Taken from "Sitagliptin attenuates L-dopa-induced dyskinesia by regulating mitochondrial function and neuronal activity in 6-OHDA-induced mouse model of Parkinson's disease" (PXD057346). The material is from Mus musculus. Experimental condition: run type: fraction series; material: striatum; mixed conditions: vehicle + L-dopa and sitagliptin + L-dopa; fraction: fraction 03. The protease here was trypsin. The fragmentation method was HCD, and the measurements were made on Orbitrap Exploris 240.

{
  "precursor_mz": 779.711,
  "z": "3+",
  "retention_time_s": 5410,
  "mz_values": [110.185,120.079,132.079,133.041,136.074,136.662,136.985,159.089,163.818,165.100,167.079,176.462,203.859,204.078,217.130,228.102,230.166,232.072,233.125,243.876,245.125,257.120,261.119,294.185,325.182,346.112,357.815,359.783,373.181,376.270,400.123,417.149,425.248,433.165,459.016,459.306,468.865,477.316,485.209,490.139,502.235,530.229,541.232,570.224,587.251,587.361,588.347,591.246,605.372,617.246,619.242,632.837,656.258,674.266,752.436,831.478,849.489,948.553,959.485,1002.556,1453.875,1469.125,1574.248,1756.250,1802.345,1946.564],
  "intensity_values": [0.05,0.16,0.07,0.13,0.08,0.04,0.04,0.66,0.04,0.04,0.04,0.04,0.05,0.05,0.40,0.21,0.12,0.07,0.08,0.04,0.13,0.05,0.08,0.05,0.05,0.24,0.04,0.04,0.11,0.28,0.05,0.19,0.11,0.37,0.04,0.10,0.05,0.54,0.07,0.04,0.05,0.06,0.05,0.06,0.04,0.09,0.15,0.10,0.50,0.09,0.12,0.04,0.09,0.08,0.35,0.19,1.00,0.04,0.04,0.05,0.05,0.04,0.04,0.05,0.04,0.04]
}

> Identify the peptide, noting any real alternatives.
C[+57.0215]ANALGPSPYGDWVPFQTK[+229.1629] [very strong]

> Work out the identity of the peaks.
376.27 -> y1, 477.32 -> y2, 605.37 -> y3, 752.44 -> y4, 849.49 -> y5, 425.25 -> y5²⁺, 948.55 -> y6, 232.07 -> b2, 346.11 -> b3, 417.15 -> b4, 530.23 -> b5, 587.25 -> b6, 459.31 -> y2-H2O, 587.36 -> y3-H2O, 588.35 -> y3-NH3, 294.19 -> y3-H2O²⁺, 831.48 -> y5-H2O, 400.12 -> b4-NH3, 570.22 -> b6-NH3, 133.04 -> a1, 204.08 -> a2, 502.24 -> a5, 217.13 -> internal PF-CO, 233.13 -> internal PY-CO, 245.13 -> internal PF, 257.12 -> internal ANA, 261.12 -> internal PY, 373.18 -> internal PFQ, 433.17 -> internal PYGD, 617.25 -> internal PSPYGD, 619.24 -> internal PYGDW, 120.08 -> imm. F, 136.07 -> imm. Y, 159.09 -> imm. W, 230.17 -> whole tag

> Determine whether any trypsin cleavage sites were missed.
Count: 0.

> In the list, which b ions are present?
b2, b3, b4, b5 and b6.